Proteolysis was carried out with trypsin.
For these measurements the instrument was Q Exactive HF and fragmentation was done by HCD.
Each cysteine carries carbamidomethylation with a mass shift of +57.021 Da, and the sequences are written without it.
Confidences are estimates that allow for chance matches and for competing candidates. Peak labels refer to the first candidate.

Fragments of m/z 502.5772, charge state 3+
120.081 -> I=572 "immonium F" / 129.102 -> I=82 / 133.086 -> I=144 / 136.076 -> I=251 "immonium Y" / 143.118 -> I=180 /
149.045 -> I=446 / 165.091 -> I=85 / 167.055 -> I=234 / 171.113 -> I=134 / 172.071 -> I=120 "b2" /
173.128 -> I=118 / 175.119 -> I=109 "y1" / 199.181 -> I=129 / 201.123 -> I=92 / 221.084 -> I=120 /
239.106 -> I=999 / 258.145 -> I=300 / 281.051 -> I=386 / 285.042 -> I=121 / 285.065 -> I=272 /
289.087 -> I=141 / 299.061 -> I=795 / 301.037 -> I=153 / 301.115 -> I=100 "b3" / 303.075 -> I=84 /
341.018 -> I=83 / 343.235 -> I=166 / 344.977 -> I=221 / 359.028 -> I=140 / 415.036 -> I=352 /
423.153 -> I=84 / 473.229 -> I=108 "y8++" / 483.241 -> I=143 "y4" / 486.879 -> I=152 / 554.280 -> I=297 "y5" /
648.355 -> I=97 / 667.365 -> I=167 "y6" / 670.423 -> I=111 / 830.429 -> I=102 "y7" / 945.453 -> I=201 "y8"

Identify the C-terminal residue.
The residue is arginine (R).

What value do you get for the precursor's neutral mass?
1504.710 Da. Working: subtract the proton mass 1.00728 from the m/z, then multiply by 3.

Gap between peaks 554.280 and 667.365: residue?
Gap 113.085: leucine or isoleucine (L/I), residue mass 113.084.

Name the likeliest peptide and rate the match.
NGEIFDYLANHGR (99%)

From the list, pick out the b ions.
b2 and b3.

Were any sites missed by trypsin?
The peptide contains none.

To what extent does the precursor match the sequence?
m/z (calc) = 502.5759; error = +2.6 ppm.